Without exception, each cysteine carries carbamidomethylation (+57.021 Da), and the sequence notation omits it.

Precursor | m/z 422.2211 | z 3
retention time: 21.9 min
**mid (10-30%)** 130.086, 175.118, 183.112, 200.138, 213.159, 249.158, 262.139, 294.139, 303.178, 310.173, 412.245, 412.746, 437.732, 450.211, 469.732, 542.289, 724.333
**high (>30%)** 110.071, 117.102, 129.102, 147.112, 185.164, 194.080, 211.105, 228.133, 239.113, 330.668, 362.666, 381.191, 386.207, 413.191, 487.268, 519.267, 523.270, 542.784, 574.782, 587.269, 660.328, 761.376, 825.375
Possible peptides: {"VQVITHHM(ox)QR": "99%"}
Calculated monoisotopic mass: 1263.6506 Da
Protein's organism: Homo sapiens
Order taken from the database: V1-Q2
Assignments: y1 (175.118), y2 (303.178), y3 (450.211), y4 (587.269), y4(2+) (294.139), y5 (724.333), y5(2+) (362.666), y6 (825.375), y6(2+) (413.191), y7(2+) (469.732), y8(2+) (519.267), b2 (228.133), y4-CH4SO (523.270), y4-CH4SO(2+) (262.139), y5-CH4SO (660.328), y5-CH4SO(2+) (330.668), y6-CH4SO (761.376), y6-CH4SO(2+) (381.191), y7-CH4SO(2+) (437.732), y8-CH4SO(2+) (487.268), y9-NH3(2+) (574.782), b2-NH3 (211.105), b3-NH3 (310.173), a2 (200.138), int VI-CO (185.164), int VI (213.159), int TH (239.113), H immonium (110.071)

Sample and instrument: The sample under study is from Homo sapiens. Which fragmentation method? HCD.